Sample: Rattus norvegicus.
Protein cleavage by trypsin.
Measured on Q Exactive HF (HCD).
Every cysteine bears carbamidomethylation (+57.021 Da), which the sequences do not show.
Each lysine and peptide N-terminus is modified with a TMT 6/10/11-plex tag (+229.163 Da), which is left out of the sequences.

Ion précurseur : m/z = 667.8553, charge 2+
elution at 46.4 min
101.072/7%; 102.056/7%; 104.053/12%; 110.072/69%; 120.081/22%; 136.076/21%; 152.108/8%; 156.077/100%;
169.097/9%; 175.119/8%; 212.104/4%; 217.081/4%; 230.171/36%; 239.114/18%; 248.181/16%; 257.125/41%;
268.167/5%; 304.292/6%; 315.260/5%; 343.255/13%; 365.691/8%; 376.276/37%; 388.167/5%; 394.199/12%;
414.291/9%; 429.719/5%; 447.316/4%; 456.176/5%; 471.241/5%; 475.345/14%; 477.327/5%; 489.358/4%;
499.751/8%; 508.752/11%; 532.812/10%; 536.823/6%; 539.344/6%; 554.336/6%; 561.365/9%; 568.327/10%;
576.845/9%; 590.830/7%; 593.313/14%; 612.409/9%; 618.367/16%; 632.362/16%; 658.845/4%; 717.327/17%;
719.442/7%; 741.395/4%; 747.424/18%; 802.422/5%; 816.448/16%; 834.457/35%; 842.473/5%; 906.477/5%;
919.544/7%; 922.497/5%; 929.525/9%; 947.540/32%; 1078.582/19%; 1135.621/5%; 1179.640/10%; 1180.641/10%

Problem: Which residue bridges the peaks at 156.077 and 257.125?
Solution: The gap equals 101.048 and corresponds to threonine (T), which has a residue mass of 101.048.

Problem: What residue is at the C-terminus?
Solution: Histidine [H].

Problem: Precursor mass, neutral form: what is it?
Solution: 1333.696 Da, i.e. (m/z − 1.00728) × 2.

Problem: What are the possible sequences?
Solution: LAFGESLMTH (confidence 99%)

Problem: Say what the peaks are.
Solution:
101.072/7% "none"; 102.056/7% "immonium E"; 104.053/12% "immonium M"; 110.072/69% "immonium H"; 120.081/22% "immonium F"; 136.076/21% "none"; 152.108/8% "none"; 156.077/100% "y1";
169.097/9% "none"; 175.119/8% "none"; 212.104/4% "none"; 217.081/4% "int(ES)"; 230.171/36% "intact tag"; 239.114/18% "y2-H2O"; 248.181/16% "none"; 257.125/41% "y2";
268.167/5% "none"; 304.292/6% "none"; 315.260/5% "a1"; 343.255/13% "b1"; 365.691/8% "none"; 376.276/37% "none"; 388.167/5% "y3"; 394.199/12% "none";
414.291/9% "b2"; 429.719/5% "none"; 447.316/4% "none"; 456.176/5% "none"; 471.241/5% "none"; 475.345/14% "none"; 477.327/5% "none"; 489.358/4% "none";
499.751/8% "none"; 508.752/11% "none"; 532.812/10% "none"; 536.823/6% "none"; 539.344/6% "none"; 554.336/6% "none"; 561.365/9% "b3"; 568.327/10% "none";
576.845/9% "none"; 590.830/7% "none"; 593.313/14% "none"; 612.409/9% "none"; 618.367/16% "none"; 632.362/16% "none"; 658.845/4% "precursor-H2O^2+"; 717.327/17% "y6";
719.442/7% "none"; 741.395/4% "none"; 747.424/18% "b5"; 802.422/5% "none"; 816.448/16% "b6-H2O"; 834.457/35% "b6"; 842.473/5% "none"; 906.477/5% "none";
919.544/7% "a7"; 922.497/5% "none"; 929.525/9% "b7-H2O"; 947.540/32% "b7"; 1078.582/19% "b8"; 1135.621/5% "none"; 1179.640/10% "b9"; 1180.641/10% "b9 13C"

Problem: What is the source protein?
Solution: Bleomycin hydrolase (Blmh, P70645), residues 363 to 372.

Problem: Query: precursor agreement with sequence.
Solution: Since the calculated m/z is 667.8524, the error works out to +4.3 ppm.